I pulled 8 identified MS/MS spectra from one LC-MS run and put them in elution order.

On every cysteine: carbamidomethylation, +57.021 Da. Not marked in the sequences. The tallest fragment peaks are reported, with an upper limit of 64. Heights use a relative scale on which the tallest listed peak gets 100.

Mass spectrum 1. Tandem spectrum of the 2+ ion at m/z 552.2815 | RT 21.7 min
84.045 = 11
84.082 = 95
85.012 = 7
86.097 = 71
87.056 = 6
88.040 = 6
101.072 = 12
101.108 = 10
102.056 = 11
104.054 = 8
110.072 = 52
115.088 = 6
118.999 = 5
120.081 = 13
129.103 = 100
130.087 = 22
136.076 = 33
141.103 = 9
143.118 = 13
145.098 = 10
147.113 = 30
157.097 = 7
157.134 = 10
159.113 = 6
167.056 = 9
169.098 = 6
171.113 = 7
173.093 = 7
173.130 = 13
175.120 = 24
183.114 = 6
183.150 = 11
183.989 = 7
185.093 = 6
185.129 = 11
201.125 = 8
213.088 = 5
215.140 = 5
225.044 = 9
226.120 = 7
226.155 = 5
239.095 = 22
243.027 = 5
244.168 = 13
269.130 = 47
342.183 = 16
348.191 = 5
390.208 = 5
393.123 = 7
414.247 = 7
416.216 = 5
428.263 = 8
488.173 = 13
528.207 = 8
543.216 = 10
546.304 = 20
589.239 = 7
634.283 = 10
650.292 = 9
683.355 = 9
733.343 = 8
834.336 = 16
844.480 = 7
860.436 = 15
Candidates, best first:
1. KDPITNMER (prob. 0.90)
Cleavages seen: 3 of 8
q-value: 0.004
Taxon: Kuenenia stuttgartiensis
Peak assignments:
* 175.120 = y1
* 650.292 = y5
* 860.436 = y7
* 226.120 = b2-H2O
* 101.108 = a1
* 84.045 = imm E-H2O
* 84.082 = imm K-NH3
* 86.097 = imm L/I
* 87.056 = imm N
* 88.040 = imm D
* 102.056 = imm E
* 104.054 = imm M

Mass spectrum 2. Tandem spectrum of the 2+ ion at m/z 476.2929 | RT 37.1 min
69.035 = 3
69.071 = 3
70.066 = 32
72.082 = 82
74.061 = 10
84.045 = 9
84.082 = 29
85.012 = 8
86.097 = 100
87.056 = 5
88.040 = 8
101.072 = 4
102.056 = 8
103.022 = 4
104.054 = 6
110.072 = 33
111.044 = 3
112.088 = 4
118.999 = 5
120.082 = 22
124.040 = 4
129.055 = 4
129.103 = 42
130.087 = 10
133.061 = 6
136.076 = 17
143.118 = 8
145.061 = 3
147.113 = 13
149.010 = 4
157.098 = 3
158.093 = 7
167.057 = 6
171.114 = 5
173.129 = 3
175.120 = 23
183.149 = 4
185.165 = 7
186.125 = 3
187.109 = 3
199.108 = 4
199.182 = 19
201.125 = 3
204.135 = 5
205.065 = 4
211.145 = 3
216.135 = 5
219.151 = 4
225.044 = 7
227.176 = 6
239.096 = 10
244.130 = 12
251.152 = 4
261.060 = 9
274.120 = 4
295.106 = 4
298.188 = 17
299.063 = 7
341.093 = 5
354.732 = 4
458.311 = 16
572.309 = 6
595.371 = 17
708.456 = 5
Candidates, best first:
1. SGVLHGLLR (prob. 0.99)
Cleavages seen: 5 of 8
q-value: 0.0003
Peak assignments:
* 175.120 = y1
* 458.311 = y4
* 595.371 = y5
* 298.188 = y5(2+)
* 708.456 = y6
* 354.732 = y6(2+)
* 145.061 = b2
* 244.130 = b3
* 158.093 = y1-NH3
* 216.135 = a3
* 129.103 = internal GV-CO
* 143.118 = internal GL-CO
* 157.098 = internal GV
* 171.114 = internal GL
* 199.182 = internal LL-CO
* 227.176 = internal LL
* 251.152 = internal LH
* 72.082 = imm V
* 86.097 = imm L/I
* 110.072 = imm H
* 112.088 = imm R-NH3

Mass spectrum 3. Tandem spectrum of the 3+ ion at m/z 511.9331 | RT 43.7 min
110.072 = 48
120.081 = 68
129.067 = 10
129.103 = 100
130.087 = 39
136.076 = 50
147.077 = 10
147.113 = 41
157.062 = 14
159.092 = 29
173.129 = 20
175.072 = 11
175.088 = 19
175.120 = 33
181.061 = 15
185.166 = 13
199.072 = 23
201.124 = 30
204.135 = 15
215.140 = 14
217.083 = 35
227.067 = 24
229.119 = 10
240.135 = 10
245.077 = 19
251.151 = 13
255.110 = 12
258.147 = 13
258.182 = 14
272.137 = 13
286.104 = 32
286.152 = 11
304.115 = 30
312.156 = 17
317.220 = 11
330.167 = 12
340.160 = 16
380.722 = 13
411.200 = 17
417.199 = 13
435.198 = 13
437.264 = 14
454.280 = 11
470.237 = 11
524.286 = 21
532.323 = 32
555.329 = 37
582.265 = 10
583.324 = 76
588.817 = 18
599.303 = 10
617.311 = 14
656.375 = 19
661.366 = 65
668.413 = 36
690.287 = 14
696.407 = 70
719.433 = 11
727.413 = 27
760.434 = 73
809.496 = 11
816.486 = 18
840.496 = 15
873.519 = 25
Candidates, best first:
1. EDISSEIVETQKR (prob. 0.99)
Cleavages seen: 7 of 12
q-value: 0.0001
Taxon: Kuenenia stuttgartiensis
Peak assignments:
* 175.120 = y1
* 532.323 = y4
* 661.366 = y5
* 760.434 = y6
* 380.722 = y6(2+)
* 873.519 = y7
* 437.264 = y7(2+)
* 588.817 = y10(2+)
* 245.077 = b2
* 227.067 = b2-H2O
* 217.083 = a2
* 330.167 = a3
* 286.104 = internal SSE-H2O
* 304.115 = internal SSE
* 417.199 = internal ISSE
Probable second peptide in the scan: ERPSLIIATTHIGK, charge 3, m/z 512.64; its peaks: y1 147.113, y2 204.135, b2 286.152, y3 317.220, y4 454.280, b4 470.237, y5 555.329, b5 583.324, y6 656.375, b6 696.407, y7 727.413, b7 809.496, y8 840.496

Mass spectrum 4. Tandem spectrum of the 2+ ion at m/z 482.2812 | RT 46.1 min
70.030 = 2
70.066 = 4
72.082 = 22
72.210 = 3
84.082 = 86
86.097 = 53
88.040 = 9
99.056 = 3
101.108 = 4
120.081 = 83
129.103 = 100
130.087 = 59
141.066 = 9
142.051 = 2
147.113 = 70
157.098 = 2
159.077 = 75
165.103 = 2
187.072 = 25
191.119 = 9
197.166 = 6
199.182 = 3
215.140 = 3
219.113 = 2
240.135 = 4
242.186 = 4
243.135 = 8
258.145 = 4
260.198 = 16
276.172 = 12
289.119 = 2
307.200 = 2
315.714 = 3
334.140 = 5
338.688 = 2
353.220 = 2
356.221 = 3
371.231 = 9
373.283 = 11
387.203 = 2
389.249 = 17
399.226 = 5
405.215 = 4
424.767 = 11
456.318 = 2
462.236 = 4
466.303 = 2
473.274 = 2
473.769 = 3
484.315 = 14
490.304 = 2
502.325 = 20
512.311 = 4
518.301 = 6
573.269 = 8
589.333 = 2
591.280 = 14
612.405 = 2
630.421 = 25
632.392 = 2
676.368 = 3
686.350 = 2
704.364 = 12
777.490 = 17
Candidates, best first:
1. DAFKELLK (prob. 0.99)
Cleavages seen: 7 of 7
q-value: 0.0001
Peak assignments:
* 147.113 = y1
* 260.198 = y2
* 373.283 = y3
* 502.325 = y4
* 630.421 = y5
* 315.714 = y5(2+)
* 777.490 = y6
* 389.249 = y6(2+)
* 424.767 = y7(2+)
* 187.072 = b2
* 334.140 = b3
* 462.236 = b4
* 591.280 = b5
* 704.364 = b6
* 129.103 = y1-H2O
* 130.087 = y1-NH3
* 242.186 = y2-H2O
* 484.315 = y4-H2O
* 612.405 = y5-H2O
* 307.200 = y5-NH3(2+)
* 573.269 = b5-H2O
* 686.350 = b6-H2O
* 88.040 = a1
* 159.077 = a2
* 676.368 = a6
* 473.274 = prec-H2O(2+)
* 473.769 = prec-NH3(2+)
* 191.119 = internal AF-CO
* 215.140 = internal EL-CO
* 219.113 = internal AF
* 240.135 = internal KE-H2O
* 243.135 = internal EL
* 258.145 = internal KE
* 276.172 = internal FK
* 353.220 = internal KEL-H2O
* 356.221 = internal ELL
* 371.231 = internal KEL
* 387.203 = internal FKE-H2O
* 405.215 = internal FKE
* 518.301 = internal FKEL
* 84.082 = imm K-NH3
* 86.097 = imm L/I
* 101.108 = imm K
* 120.081 = imm F

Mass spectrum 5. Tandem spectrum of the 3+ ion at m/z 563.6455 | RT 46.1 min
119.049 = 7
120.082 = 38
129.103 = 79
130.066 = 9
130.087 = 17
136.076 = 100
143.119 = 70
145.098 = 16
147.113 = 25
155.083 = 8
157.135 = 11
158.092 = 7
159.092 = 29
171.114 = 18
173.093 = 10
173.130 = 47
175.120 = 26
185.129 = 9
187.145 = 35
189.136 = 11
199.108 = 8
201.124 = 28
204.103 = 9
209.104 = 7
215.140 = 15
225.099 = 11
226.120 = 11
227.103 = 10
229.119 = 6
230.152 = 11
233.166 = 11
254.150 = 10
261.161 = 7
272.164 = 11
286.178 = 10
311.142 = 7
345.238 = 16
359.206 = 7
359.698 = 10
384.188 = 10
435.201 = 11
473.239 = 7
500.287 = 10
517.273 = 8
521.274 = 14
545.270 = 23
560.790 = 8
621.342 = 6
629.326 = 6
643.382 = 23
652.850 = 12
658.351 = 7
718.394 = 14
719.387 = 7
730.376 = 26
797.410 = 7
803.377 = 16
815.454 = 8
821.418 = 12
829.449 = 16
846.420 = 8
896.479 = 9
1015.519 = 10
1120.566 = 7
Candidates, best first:
1. GITIAISHVEYETKK (prob. 0.99)
Cleavages seen: 8 of 14
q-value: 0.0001
Peak assignments:
* 147.113 = y1
* 797.410 = y6
* 896.479 = y7
* 517.273 = y8(2+)
* 1120.566 = y9
* 560.790 = y9(2+)
* 652.850 = y11(2+)
* 171.114 = b2
* 272.164 = b3
* 129.103 = y1-H2O
* 130.087 = y1-NH3
* 1015.519 = y8-H2O
* 254.150 = b3-H2O
* 143.119 = a2
* 286.178 = internal TIA
* 136.076 = imm Y

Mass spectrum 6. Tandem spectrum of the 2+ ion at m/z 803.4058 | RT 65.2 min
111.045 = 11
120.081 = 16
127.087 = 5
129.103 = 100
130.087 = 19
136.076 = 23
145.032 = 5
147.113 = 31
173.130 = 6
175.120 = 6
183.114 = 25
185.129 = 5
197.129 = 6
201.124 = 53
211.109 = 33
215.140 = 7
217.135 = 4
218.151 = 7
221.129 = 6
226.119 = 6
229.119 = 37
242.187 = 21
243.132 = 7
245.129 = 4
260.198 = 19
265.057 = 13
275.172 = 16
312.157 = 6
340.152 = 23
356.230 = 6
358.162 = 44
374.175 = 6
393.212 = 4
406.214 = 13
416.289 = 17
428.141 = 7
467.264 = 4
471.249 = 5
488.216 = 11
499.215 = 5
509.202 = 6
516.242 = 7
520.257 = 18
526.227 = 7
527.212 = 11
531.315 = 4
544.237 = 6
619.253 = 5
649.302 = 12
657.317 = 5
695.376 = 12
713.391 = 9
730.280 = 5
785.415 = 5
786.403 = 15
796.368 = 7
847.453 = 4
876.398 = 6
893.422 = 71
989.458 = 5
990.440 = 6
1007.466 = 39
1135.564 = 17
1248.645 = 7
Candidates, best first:
1. EVELKNPFENMGAK (prob. 0.99)
Cleavages seen: 12 of 13
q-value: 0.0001
Peak assignments:
* 147.113 = y1
* 218.151 = y2
* 275.172 = y3
* 406.214 = y4
* 520.257 = y5
* 649.302 = y6
* 796.368 = y7
* 893.422 = y8
* 1007.466 = y9
* 1135.564 = y10
* 1248.645 = y11
* 229.119 = b2
* 358.162 = b3
* 471.249 = b4
* 713.391 = b6
* 129.103 = y1-H2O
* 130.087 = y1-NH3
* 876.398 = y8-NH3
* 989.458 = y9-H2O
* 990.440 = y9-NH3
* 211.109 = b2-H2O
* 340.152 = b3-H2O
* 695.376 = b6-H2O
* 657.317 = b11-H2O(2+)
* 201.124 = a2
* 217.135 = internal PF-CO
* 242.187 = internal LK
* 245.129 = internal PF
* 356.230 = internal LKN
* 374.175 = internal PFE
* 488.216 = internal NPFE
* 619.253 = internal PFENM
* 120.081 = imm F

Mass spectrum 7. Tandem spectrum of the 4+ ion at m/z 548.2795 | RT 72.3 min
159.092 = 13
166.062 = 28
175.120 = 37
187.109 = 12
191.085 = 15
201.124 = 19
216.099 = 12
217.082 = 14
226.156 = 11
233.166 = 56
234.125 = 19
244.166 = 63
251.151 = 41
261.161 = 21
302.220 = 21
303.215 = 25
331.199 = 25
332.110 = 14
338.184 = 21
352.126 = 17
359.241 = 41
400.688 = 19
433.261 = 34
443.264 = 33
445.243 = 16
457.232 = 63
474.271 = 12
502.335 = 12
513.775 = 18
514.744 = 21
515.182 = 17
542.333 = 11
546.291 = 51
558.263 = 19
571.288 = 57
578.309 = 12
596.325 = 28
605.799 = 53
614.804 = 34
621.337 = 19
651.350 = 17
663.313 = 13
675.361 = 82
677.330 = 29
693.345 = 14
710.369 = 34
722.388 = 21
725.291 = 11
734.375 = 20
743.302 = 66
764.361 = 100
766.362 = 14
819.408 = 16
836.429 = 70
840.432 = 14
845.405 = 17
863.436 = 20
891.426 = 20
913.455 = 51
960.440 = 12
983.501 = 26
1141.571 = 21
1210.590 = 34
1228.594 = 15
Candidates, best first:
1. IHLRDYDIDSVVSMTNSPK (prob. 0.99)
Cleavages seen: 12 of 18
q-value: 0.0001
Taxon: Kuenenia stuttgartiensis
Peak assignments:
* 244.166 = y2
* 331.199 = y3
* 445.243 = y4
* 546.291 = y5
* 677.330 = y6
* 764.361 = y7
* 863.436 = y8
* 251.151 = b2
* 913.455 = b7
* 457.232 = b7(2+)
* 513.775 = b8(2+)
* 1141.571 = b9
* 571.288 = b9(2+)
* 1228.594 = b10
* 614.804 = b10(2+)
* 226.156 = y2-H2O
* 1210.590 = b10-H2O
* 605.799 = b10-H2O(2+)

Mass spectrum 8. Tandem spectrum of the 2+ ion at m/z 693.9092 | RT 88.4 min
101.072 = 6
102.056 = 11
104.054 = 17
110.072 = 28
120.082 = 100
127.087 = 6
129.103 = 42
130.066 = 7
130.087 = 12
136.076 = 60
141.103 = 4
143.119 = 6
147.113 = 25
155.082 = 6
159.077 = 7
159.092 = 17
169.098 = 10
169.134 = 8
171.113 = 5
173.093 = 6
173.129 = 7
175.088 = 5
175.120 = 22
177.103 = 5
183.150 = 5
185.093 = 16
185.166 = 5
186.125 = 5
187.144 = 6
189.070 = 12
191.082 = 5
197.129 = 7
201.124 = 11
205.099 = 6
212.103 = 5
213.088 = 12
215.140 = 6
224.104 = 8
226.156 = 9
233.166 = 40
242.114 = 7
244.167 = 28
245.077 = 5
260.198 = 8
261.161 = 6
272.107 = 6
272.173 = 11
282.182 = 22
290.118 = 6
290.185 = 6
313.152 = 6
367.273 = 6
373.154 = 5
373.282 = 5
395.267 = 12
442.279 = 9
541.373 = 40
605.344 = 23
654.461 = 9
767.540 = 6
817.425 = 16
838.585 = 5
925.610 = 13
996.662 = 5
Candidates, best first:
1. MGTTASALLPALLK (prob. 0.99)
Cleavages seen: 11 of 13
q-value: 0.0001
Taxon: Kuenenia stuttgartiensis
Peak assignments:
* 147.113 = y1
* 260.198 = y2
* 373.282 = y3
* 541.373 = y5
* 654.461 = y6
* 767.540 = y7
* 838.585 = y8
* 925.610 = y9
* 996.662 = y10
* 189.070 = b2
* 290.118 = b3
* 129.103 = y1-H2O
* 130.087 = y1-NH3
* 272.107 = b3-H2O
* 373.154 = b4-H2O
* 282.182 = internal LPA
* 395.267 = internal ALLP
* 104.054 = imm M

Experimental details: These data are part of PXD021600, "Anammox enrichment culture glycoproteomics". The study's record names Candidatus Kuenenia stuttgartensis and Candidatus Brocadia sapporoensis. The study characterises the surface-layer protein glycosylation of anammox bacteria, mainly Ca. Kuenenia stuttgartiensis, using a new untargeted glycoproteomics approach that bins glycan masses from high-resolution shotgun proteomics data. Enrichment culture biomass and a gel-isolated putative surface-layer protein of Ca. Brocadia sapporoensis were analysed. Bead-beating lysis, TCA precipitation, reduction/alkylation, trypsin digestion, HLB desalting, optional ZIC glycopeptide enrichment or in-gel digestion; nanoLC C18 on Q Exactive Plus, DDA top10 (MS2 17K or 140K resolution). Experimental condition: material: enrichment culture biomass. Digestion protease: trypsin. Fragmentation by HCD.